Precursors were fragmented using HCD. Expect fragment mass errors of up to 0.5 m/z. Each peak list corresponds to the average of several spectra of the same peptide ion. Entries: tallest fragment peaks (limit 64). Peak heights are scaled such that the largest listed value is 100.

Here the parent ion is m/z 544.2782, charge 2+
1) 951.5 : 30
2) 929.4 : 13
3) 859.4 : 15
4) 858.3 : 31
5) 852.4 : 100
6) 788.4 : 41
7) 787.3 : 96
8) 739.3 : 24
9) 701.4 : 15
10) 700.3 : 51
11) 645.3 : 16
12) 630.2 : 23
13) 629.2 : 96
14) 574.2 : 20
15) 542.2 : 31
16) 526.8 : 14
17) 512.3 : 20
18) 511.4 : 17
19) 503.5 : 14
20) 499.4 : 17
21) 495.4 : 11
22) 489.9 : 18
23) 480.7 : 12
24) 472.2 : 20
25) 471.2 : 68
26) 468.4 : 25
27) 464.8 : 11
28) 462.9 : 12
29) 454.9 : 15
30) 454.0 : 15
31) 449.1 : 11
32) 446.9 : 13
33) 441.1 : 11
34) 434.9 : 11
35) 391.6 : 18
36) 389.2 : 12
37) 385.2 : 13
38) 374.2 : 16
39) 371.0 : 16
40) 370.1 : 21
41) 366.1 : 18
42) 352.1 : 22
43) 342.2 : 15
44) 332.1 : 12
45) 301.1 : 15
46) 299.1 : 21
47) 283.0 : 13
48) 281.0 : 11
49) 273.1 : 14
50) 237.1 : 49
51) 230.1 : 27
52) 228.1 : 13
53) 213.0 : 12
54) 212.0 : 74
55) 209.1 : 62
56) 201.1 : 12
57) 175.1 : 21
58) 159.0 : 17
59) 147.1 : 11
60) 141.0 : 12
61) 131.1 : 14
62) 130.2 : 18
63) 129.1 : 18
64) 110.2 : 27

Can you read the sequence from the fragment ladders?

Precursor m/z 544.2782 at 2+ works out to 1086.542 Da neutral mass.

We read the y series from the C-terminus, starting from water plus a proton (19.018):
y1 175.1: +156.1 = R
y3 374.2: +199.1 = a mass that would fit A + K/Q
y4 471.2: +97.0 = P
y5 542.2: +71.0 = A
y6 629.2: +87.0 = S
y7 700.3: +71.1 = A
y8 787.3: +87.0 = S
y9 858.3: +71.0 = A
y10 929.4: +71.1 = A
Delta (MH+ - last y): 158.1 = a mass that would fit A + S, or G + T

The b ions, taken from the N-terminus, build up from a proton (1.007):
b2 159.0: +158.0 = a mass that would fit A + S, or G + T
b3 230.1: +71.1 = A
b4 301.1: +71.0 = A

Result: <158.0>AASASAP<199.1>R, incomplete where a mass is shown.

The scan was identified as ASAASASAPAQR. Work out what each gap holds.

158.0 = AS (calculated 158.069)
199.1 = AQ (calculated 199.096)
The peptide's calculated mass is 1086.542 Da.

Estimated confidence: almost certain
Assignments:
- b2-H2O, 141.0
- b2, 159.0
- y1, 175.1
- b3-H2O, 212.0
- b3, 230.1
- a4, 273.1
- b4-H2O, 283.0
- b4, 301.1
- b5-H2O, 370.1
- y3, 374.2
- b6-H2O, 441.1
- y4, 471.2
- y4 M+1, 472.2
- y5, 542.2
- y6, 629.2
- y6 M+1, 630.2
- y7, 700.3
- y7 M+1, 701.4
- y8, 787.3
- y8 M+1, 788.4
- y9, 858.3
- y9 M+1, 859.4
- y10, 929.4